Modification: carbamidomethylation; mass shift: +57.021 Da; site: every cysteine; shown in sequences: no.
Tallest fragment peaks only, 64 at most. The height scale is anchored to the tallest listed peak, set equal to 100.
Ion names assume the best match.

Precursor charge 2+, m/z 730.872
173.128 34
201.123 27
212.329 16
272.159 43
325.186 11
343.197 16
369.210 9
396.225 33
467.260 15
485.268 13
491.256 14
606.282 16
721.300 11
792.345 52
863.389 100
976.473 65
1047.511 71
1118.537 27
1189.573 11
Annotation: 173.128: a2, 201.123: b2, 272.159: b3, 325.186: b4-H2O, 343.197: b4, 396.225: b5-H2O, 467.260: b6-H2O, 485.268: b6, 491.256: y5, 606.282: y6, 721.300: y7, 792.345: y8, 863.389: y9, 976.473: y10, 1047.511: y11, 1118.537: y12, 1189.573: y13
Rank 1: SLAAAALAADDASSAR - 0.99
PTMs: none | Explained intensity: 96% | Bonds covered: 10 of 15 | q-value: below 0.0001 | Precursor neutral mass: 1459.729 Da

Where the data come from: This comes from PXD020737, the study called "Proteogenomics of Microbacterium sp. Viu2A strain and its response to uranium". The sample was obtained from Microbacterium sp. Recorded for this sample: strain: Viu2A. Proteolysis was carried out with trypsin. Instrument: Q Exactive HF.